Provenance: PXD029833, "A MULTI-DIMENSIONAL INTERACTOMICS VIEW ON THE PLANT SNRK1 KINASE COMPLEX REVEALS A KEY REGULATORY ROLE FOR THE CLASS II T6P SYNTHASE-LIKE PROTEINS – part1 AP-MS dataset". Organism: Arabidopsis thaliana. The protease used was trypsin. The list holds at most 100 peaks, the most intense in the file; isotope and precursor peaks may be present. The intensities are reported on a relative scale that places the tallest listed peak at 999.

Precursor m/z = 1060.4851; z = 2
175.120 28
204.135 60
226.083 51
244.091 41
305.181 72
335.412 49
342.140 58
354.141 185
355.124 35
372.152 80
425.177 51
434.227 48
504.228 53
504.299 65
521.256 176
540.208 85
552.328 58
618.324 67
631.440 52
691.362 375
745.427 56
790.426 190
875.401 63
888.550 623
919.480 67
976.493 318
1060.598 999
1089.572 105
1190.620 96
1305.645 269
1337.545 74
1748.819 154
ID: ENQADEQDTLGEVGLTDTGK
Certainty: 99%
Could also be: none in contention
PTMs: none
Chemical formula: C85H138N24O39
Calculated monoisotopic mass: 2118.9553 Da
Precursor mass error: +0.2 ppm
Share of listed intensity explained: 52%
Bond coverage: 12 of 19
Neutral mass: 2118.956 Da
Fragment assignments: y2 = 204.14 | b2-H2O = 226.08 | b2 = 244.09 | y3 = 305.18 | b3-H2O = 354.14 | b3-NH3 = 355.12 | b3 = 372.15 | b4-H2O = 425.18 | y5-NH3 = 504.23 | y5 = 521.26 | b5-H2O = 540.21 | y7 = 691.36 | y8 = 790.43 | y9 = 919.48 | y10 = 976.49 | y11 = 1089.57 | y12 = 1190.62 | y13 = 1305.65 | y17 = 1748.82